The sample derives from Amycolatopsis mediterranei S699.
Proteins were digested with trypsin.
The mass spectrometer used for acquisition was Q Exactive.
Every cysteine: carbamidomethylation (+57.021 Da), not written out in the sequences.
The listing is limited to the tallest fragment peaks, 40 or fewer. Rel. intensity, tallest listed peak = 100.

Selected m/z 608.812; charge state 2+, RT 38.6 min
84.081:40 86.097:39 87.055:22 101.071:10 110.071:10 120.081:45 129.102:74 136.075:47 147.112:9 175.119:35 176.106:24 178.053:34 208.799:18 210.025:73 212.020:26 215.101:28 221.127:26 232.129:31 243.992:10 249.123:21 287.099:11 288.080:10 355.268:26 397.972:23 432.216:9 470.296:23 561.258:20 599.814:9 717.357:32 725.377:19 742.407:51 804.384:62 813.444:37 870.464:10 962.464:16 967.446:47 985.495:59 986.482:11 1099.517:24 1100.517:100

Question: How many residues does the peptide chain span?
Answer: The peptide is 12 residues long.

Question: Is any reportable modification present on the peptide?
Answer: No modifications to list.

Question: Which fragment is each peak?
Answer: 84.081 = imm K-17, 86.097 = imm L/I, 87.055 = imm N, 101.071 = imm Q, 215.101 = y2-17, 232.129 = y2, 287.099 = internal-GDN, 355.268 = b3, 470.296 = b4, 599.814 = prec-18(2+), 725.377 = b7-17, 742.407 = b7, 813.444 = b8, 870.464 = b9, 985.495 = b10

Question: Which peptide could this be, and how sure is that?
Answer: KLLDSGQAGDNV
Confidence: 0.99

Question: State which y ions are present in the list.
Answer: y2.

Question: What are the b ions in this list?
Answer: b3, b4, b7, b8, b9 and b10.